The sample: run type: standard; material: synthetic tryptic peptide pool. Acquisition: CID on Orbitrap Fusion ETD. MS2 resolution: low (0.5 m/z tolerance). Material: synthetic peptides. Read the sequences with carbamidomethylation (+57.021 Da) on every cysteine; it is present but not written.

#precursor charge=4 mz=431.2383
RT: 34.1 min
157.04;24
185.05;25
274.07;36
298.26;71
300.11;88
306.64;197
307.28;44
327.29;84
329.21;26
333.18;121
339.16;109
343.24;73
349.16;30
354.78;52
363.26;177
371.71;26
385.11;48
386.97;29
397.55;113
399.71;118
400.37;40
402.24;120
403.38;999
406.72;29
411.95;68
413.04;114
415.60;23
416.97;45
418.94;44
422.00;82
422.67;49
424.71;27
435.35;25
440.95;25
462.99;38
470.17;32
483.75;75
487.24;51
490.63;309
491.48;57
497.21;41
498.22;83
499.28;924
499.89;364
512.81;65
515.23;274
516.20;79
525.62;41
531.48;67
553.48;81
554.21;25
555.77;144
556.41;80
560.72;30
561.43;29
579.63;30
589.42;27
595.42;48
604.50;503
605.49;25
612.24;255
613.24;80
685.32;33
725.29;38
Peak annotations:
403.38,y11+++
499.28,y9++
604.50,y11++
515.23,b5
612.24,b6
363.26,b7++
555.77,y10++
333.18,y9+++
402.24,b4
399.71,y7++
613.24,b6 iso1
516.20,b5 iso1
274.07,b2
685.32,y6
Proposed sequence: WSGALPLQALGSHKEK 99%
PTMs: none
Molecular formula: C78H124N22O22
Monoisotopic mass: 1720.9261 Da
Error: -1.1 ppm
Bond coverage: 7 of 15